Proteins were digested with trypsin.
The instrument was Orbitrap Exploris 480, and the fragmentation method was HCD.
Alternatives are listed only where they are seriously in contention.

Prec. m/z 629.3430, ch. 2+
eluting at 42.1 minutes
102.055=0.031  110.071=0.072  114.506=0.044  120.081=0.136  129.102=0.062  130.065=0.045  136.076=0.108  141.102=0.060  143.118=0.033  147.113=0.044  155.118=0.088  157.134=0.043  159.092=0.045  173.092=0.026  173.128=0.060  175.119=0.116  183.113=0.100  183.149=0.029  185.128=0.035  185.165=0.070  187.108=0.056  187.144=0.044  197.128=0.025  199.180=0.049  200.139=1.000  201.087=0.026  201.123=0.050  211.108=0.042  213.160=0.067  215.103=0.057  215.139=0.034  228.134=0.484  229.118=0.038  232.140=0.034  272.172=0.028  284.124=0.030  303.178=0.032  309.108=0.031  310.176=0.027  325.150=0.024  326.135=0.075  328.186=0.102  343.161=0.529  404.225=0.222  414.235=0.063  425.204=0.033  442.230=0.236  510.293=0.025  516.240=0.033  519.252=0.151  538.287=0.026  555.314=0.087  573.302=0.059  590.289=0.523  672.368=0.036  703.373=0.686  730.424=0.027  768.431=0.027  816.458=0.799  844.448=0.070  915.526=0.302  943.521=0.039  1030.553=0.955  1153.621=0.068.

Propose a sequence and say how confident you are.
NIDVLIADTAGR, probability 0.99

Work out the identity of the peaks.
157.134: internal IA-CO; 173.092: internal TA; 175.119: y1; 185.128: internal IA; 185.165: internal VL-CO; 187.108: internal DV-CO; 200.139: a2; 201.123: internal ID-CO; 211.108: b2-NH3; 213.160: internal VL; 215.103: internal DV; 228.134: b2; 229.118: internal ID; 232.140: y2; 303.178: y3; 325.150: b3-H2O; 326.135: b3-NH3; 328.186: internal IDV; 343.161: b3; 404.225: y4; 414.235: a4; 425.204: b4-NH3; 442.230: b4; 519.252: y5; 538.287: b5-NH3; 555.314: b5; 590.289: y6; 703.373: y7; 816.458: y8; 915.526: y9; 1030.553: y10

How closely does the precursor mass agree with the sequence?
m/z calculated: 629.3435. Resulting error: -0.8 ppm.